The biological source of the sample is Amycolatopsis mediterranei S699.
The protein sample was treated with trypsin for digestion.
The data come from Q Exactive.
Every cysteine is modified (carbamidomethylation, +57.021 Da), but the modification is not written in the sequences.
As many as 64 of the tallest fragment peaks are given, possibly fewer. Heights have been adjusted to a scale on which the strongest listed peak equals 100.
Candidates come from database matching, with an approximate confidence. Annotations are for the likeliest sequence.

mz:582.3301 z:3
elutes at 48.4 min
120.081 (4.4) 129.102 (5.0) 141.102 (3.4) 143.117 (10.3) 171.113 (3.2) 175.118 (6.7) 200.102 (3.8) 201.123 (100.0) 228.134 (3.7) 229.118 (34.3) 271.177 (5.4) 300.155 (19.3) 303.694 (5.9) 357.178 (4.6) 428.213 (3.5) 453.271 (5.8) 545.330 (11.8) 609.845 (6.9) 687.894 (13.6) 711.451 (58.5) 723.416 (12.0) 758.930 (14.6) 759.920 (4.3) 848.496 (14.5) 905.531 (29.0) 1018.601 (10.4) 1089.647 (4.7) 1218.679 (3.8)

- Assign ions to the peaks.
  175.12 -> y1+ +R | 711.45 -> y7+ | 848.50 -> y8+ +H | 905.53 -> y9+ +G | 453.27 -> y9++ | 1018.60 -> y10+ +L | 1089.65 -> y11+ +A | 545.33 -> y11++ | 1218.68 -> y12+ +E | 609.85 -> y12++ | 687.89 -> y14++ +GV | 723.42 -> y15++ +A | 758.93 -> y16++ +A | 229.12 -> b2+ +DI | 300.16 -> b3+ +A | 428.21 -> b5+ +AG | 201.12 -> a2+ | 143.12 -> int. LG-CO | 171.11 -> int. LG | 200.10 -> int. AAG | 228.13 -> int. AGV | 357.18 -> int. AGVE

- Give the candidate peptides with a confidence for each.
  DIAAGVEALGHPLVAGVR, 99%

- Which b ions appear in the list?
  b2, b3 and b5.